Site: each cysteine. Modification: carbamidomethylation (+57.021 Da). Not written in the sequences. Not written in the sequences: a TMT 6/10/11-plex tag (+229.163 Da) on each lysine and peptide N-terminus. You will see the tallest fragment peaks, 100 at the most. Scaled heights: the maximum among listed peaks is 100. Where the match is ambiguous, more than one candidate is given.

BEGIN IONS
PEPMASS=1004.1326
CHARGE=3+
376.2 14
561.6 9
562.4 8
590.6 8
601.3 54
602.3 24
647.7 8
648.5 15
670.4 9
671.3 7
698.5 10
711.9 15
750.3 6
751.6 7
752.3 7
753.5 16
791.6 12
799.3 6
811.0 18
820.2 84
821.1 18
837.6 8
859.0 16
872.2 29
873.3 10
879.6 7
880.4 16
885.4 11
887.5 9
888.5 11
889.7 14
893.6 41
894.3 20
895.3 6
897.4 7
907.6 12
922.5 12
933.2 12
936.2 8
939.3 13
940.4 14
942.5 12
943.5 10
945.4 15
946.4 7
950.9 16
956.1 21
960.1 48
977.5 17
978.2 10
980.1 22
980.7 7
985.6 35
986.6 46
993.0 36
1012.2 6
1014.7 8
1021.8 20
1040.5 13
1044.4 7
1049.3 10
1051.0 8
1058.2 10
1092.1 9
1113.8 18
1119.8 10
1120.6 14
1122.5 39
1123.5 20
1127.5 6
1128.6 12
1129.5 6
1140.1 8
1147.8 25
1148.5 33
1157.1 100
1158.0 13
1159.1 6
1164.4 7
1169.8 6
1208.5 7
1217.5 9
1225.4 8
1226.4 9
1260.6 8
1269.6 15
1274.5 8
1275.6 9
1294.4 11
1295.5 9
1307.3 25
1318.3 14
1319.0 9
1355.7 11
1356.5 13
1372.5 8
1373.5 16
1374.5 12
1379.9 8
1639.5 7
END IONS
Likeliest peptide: APSEEELHGDQTDFGQGSQS[Phospho]PQK
How sure: 0.95
Close rivals: n/a
Modifications: phosphorylation on S20; Mass error: +0.0 ppm; Explained intensity: 37%; Protein match: Protein phosphatase Slingshot homolog 3 (SSH3, Q8TE77); Observed mass: 3009.376 Da
Annotated peaks: y1 (376.2) | y3 (601.3) | y7 (1040.5) | y9 (1225.4) | y10 (1372.5) | y13++ (859.0) | y15++ (945.4) | y21++ (1307.3) | y22++ (1355.7) | b7 (985.6) | b8 (1122.5) | b10 (1294.4) | b10++ (647.7) | b11++ (711.9) | b13++ (820.2) | b14++ (893.6) | b17++ (1014.7) | b18++ (1058.2) | b22++ (1318.3) | y4-H3PO4 (670.4) | y4-H2O (750.3) | y6-H3PO4 (885.4) | y7-H3PO4 (942.5) | y9-H3PO4 (1127.5) | y9-NH3 (1208.5) | y10-H3PO4 (1274.5) | b12-H2O++ (753.5) | b13-H2O++ (811.0) | y3 13C (602.3) | b8 13C (1123.5) | b10 13C (1295.5)

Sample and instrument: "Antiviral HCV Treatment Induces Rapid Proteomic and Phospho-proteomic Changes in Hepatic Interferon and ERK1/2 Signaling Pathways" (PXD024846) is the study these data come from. Source organism: Homo sapiens. Conditions of this sample: material: liver biopsy; clinical group: chronic hepatitis C virus infection; treatment: before and after direct-acting antiviral therapy mixed in TMT plex. The spectra were recorded on Orbitrap Fusion. Fragment masses are of low resolution, good to about 0.5 m/z.